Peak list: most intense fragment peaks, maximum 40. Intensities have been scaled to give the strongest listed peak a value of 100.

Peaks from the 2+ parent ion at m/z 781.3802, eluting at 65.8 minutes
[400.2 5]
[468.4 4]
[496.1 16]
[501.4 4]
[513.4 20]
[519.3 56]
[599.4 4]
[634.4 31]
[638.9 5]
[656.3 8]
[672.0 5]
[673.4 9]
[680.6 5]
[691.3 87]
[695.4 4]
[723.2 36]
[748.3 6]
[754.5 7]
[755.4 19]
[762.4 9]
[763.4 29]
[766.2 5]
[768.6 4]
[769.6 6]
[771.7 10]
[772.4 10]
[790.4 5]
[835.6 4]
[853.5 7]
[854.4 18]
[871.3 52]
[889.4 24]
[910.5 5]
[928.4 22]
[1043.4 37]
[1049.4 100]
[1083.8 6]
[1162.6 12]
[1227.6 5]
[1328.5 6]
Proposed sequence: GDINIC[Carbamidomethyl]VVGDPSTSK
Posterior probability: 0.99
PTMs: carbamidomethylation on C6
Elemental formula: C64H108N18O25S
Matched intensity: 80%
Cleavages seen: 11 of 14
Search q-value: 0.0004
Protein: DNA replication licensing factor MCM6 (MCM6, P53091)
Residues: 567-581
Species: Saccharomyces cerevisiae
Stretches of unproven order: G1-D2, P11-S12, S14-K15
Explained peaks: y5 (519.3) | y6 (634.4) | y7 (691.3) | y8 (790.4) | y9 (889.4) | y10 (1049.4) | y11 (1162.6) | y12(2+) (638.9) | y13(2+) (695.4) | b4 (400.2) | b5 (513.4) | b6 (673.4) | b8 (871.3) | b9 (928.4) | b10 (1043.4) | b12 (1227.6) | b13 (1328.5) | y5-H2O (501.4) | b5-NH3 (496.1) | b6-NH3 (656.3) | b7-H2O (754.5) | b7-NH3 (755.4) | b8-H2O (853.5) | b8-NH3 (854.4) | b9-H2O (910.5)

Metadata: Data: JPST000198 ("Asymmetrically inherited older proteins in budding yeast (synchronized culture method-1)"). The sample analysed here came from Saccharomyces cerevisiae. Recorded for this sample: material: daughter cells; treatment: alpha-factor synchronization; time: one cell cycle after G1 release; fraction: fraction 2. Proteolysis was carried out with trypsin. Data acquired on LTQ Orbitrap. Fragment tolerance: 0.5 m/z.